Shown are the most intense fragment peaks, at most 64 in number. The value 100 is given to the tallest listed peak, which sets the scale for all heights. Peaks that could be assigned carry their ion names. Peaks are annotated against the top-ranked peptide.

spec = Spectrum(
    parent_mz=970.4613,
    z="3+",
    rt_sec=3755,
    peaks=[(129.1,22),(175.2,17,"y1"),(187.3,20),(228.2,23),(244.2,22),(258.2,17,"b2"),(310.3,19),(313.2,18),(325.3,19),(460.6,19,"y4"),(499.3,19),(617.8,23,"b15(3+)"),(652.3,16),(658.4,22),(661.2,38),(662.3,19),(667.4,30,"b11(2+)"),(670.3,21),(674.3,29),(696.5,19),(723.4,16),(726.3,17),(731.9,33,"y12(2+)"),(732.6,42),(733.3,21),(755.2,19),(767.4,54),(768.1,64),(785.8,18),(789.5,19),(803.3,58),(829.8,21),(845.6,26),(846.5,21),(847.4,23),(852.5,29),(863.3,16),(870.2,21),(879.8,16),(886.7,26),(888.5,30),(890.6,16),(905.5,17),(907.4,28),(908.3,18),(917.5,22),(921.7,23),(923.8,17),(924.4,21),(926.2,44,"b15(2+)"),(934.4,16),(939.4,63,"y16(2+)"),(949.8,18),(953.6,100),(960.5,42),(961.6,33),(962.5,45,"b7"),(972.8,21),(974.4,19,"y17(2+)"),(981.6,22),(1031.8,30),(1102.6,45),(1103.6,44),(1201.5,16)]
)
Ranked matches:
  TRQQW[+31.9898]ETAGKDNQM[+15.9949]QAIYHDATIR [less likely, 25%]
Neutral mass: 2908.362 Da

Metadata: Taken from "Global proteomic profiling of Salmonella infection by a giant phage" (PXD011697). The sample analysed here came from Salmonella phage SPN3US. Experimental condition: material: cells; medium: M9CA medium with glucose. Digestion was done with trypsin. These spectra were measured on Orbitrap Fusion Lumos. Fragment m/z values are accurate only to about 0.5.